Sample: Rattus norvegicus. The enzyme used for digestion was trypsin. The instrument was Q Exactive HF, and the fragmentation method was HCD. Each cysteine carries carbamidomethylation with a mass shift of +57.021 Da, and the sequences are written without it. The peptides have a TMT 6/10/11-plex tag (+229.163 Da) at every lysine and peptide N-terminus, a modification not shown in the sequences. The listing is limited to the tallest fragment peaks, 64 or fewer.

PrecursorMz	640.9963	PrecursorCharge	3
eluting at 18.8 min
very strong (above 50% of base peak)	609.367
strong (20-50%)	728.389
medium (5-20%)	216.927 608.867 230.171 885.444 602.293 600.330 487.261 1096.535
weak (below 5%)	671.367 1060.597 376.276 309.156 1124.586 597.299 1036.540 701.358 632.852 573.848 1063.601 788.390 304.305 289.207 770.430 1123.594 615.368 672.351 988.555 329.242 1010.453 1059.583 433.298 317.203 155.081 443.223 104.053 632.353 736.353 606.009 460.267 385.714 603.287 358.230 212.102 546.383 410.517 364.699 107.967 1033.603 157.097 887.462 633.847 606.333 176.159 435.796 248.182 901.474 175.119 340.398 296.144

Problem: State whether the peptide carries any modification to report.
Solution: Yes, modified as follows: deamidation on N14.

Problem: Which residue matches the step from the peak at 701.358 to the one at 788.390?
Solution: Gap 87.032: serine (S), residue mass 87.032.

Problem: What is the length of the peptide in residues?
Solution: A total of 19 residues.

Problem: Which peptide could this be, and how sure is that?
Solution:
1) QAGGGAGPPNPSVN(deam)GSAPR 0.99

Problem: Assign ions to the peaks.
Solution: 728.389 (b7) | 230.171 (tag ion) | 885.444 (y9) | 602.293 (y6) | 600.330 (b5) | 487.261 (y5) | 1096.535 (y11) | 671.367 (b6) | 309.156 (PPN internal) | 597.299 (y12++) | 1036.540 (b10) | 701.358 (y7) | 788.390 (y8) | 443.223 (y9++) | 358.230 (b1) | 175.119 (y1)

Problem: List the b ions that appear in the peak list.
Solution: b1, b5, b6, b7 and b10.